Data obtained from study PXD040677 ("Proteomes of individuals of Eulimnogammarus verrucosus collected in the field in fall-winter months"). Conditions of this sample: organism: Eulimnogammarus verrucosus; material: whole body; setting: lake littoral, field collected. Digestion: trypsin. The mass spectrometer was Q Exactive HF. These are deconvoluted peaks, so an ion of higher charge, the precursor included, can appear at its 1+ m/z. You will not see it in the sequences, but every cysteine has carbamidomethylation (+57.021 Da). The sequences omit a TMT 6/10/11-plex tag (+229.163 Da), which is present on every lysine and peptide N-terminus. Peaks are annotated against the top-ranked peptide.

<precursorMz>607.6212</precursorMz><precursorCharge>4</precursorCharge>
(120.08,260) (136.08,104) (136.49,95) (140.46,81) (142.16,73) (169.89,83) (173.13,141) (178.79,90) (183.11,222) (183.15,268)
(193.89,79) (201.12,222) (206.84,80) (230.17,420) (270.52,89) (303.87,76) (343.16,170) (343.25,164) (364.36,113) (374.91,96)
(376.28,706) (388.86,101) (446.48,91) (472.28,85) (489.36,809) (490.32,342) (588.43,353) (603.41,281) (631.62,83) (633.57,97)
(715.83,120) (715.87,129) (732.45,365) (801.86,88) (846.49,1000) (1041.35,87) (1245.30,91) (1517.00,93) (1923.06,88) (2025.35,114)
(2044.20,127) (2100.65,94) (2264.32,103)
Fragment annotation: 376.28: y1+ +K, 489.36: y2+ +L, 588.43: y3+ +V, 343.25: b1+ +L, 490.32: b2+ +F, 603.41: b3+ +L, 732.45: b4+ +E, 846.49: b5+ +N, 173.13: int. LS-CO, 183.11: int. LS-H2O, 201.12: int. LS, 343.16: int. LND, 120.08: imm(F), 230.17: cleaved tag
Possible peptides:
#1 LFLENPILSLNDLQVLK | 0.99
Modifications: only the fixed ones
Chemical formula: C108[13C]8H193N23[15N]2O30
Theoretical neutral mass: 2426.4554 Da
Intensity explained: 65%
Bond coverage: 8 of 16
Stretches of unproven order: P6-Q14